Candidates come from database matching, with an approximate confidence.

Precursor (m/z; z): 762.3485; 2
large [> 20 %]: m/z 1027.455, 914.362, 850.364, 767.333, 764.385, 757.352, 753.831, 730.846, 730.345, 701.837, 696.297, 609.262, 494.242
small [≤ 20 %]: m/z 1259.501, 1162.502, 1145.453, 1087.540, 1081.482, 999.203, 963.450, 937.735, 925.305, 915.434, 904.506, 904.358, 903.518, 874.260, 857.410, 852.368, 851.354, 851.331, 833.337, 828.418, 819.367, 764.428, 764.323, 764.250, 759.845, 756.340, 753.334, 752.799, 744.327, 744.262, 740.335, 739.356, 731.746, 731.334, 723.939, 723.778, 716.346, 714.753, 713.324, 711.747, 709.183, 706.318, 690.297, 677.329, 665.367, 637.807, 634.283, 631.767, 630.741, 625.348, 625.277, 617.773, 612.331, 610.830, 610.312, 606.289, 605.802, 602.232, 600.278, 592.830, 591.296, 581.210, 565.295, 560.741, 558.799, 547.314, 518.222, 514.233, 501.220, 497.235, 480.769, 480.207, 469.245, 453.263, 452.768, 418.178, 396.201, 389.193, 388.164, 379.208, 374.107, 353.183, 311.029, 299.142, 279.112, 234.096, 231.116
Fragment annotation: none made
What it could be: no peptide assigned
Neutral mass: 1522.682 Da

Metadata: The origin of the sample is Homo sapiens. Digestion: trypsin. The instrument was timsTOF Pro.